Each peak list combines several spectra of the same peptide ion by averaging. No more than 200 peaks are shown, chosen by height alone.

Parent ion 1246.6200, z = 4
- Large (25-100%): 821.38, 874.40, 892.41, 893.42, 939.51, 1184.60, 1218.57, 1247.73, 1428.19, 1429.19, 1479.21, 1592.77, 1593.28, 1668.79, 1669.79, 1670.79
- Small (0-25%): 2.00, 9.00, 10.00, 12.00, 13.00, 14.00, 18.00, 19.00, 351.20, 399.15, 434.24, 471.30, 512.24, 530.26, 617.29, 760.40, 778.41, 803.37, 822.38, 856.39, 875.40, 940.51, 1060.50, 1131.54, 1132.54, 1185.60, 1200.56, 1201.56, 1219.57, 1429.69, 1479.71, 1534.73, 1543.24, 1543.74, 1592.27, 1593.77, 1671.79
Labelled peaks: 471.30 [y4]; 939.51 [y8]; 1184.60 [y10]; 1668.79 [y15]; 1428.19 [y27^2]; 1592.27 [y30^2]; 530.26 [b5]; 617.29 [b6]; 821.38 [b8]; 892.41 [b9]; 1060.50 [b11]; 1131.54 [b12]; 1218.57 [b13]; 803.37 [b8-H2O]; 874.40 [b9-H2O]; 1200.56 [b13-H2O]; 399.15 [int. PDDA]; 512.24 [int. PDDAI]; 822.38 [b8 M+1]; 875.40 [b9-H2O M+1]; 893.42 [b9 M+1]; 940.51 [y8 M+1]; 1132.54 [b12 M+1]; 1185.60 [y10 M+1]; 1201.56 [b13-H2O M+1]; 1219.57 [b13 M+1]; 1592.77 [y30^2 M+1]; 1593.28 [y30^2 M+2]; 1593.77 [y30^2 M+3]; 1669.79 [y15 M+1]; 1670.79 [y15 M+2]; 1671.79 [y15 M+3]
Rank 1: ATTQQSGFAPAASPLASTIVQTPDDAIVAGFTSIPSQGDNMPAYHARPK, probability 90%
Formula: C218H340N60O72S; Theoretical neutral mass: 4982.4509 Da; Intensity explained: 74%; Cleavages seen: 13 of 48; Protein: Putative carboxymethylenebutenolidase (ysgA, P56262); Taxon: Escherichia coli

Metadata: Sample species: Escherichia coli. Fragmentation was carried out by HCD.